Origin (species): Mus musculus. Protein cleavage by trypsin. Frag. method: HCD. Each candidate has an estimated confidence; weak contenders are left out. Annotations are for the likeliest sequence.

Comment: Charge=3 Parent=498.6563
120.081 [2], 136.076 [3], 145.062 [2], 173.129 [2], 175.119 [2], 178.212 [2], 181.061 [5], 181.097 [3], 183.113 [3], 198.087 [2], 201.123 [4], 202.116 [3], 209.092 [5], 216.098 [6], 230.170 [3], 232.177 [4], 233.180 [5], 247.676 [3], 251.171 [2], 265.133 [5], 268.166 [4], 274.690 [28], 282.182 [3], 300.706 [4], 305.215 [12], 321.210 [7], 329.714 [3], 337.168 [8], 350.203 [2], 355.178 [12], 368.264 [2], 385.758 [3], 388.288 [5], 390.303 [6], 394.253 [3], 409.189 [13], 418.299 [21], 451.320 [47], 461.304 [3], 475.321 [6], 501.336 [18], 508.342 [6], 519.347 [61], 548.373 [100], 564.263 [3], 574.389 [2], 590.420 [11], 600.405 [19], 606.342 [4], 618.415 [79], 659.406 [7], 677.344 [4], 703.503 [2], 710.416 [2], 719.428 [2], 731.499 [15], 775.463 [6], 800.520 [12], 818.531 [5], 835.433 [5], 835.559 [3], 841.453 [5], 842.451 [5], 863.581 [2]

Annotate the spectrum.
451.32 is y1 +K(tmtpro); 548.37 is y2 +P; 274.69 is y2 2+; 418.30 is b1 +(tmtpro)-L; 519.35 is b2 +T; 618.42 is b3 +V; 731.50 is b4 +L; 818.53 is b5 +S; 659.41 is y3-NH3; 501.34 is b2-H2O; 600.41 is b3-H2O; 800.52 is b5-H2O; 390.30 is a1; 590.42 is a3; 703.50 is a4; 173.13 is internal-TV-CO; 183.11 is internal-TV-H2O; 198.09 is internal-SQ-H2O; 201.12 is internal-TV; 216.10 is internal-SQ; 305.22 is whole tag

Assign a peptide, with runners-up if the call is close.
(tmtpro)-LTVLSQPK(tmtpro) (confidence 0.99)

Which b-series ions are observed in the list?
b1, b2, b3, b4 and b5.

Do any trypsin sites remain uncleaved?
The peptide contains none.